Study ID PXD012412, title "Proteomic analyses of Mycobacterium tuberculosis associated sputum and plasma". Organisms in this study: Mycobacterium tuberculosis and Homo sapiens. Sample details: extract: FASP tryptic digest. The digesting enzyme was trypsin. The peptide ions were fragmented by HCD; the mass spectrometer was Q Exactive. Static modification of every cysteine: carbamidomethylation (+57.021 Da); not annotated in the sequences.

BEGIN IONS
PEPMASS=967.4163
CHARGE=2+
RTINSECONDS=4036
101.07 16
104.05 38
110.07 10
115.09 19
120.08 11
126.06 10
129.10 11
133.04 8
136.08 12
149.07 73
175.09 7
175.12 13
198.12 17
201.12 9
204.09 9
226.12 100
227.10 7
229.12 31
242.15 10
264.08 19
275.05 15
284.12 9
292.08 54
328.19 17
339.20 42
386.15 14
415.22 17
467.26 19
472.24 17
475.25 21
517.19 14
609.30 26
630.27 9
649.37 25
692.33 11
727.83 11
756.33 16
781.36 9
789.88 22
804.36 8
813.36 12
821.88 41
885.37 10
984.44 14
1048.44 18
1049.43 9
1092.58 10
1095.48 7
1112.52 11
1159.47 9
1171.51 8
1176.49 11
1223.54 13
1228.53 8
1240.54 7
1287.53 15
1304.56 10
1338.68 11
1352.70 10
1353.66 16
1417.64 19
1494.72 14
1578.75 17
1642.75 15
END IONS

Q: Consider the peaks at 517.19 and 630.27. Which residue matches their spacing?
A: The gap comes to 113.08. The residue that fits is leucine or isoleucine (L/I), residue mass 113.08.

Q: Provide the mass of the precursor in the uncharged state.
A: It is 1932.818 Da, since (m/z − 1.00728) × 2 gives that value.

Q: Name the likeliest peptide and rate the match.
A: MCPQLQQYEM[Oxidation]HGPEGL
Confidence: 0.99

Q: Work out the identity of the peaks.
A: [(101.07, "imm. Q"), (104.05, "imm. M"), (110.07, "imm. H"), (133.04, "imm. C(cam)"), (136.08, "imm. Y"), (264.08, "a2"), (284.12, "int GPE"), (292.08, "b2"), (339.20, "int PQL"), (386.15, "int CPQ"), (415.22, "y4"), (467.26, "int PQLQ"), (472.24, "y5"), (517.19, "b4"), (609.30, "y6"), (630.27, "b5"), (692.33, "y7-CH4SO"), (756.33, "y7"), (789.88, "y14-CH4SO++"), (813.36, "y14-NH3++"), (821.88, "y14++"), (885.37, "y8"), (984.44, "y9-CH4SO"), (1048.44, "y9"), (1159.47, "y10-NH3"), (1176.49, "y10"), (1287.53, "y11-NH3"), (1304.56, "y11"), (1417.64, "y12"), (1578.75, "y14-CH4SO"), (1642.75, "y14")]

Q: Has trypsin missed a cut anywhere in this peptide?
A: It has none.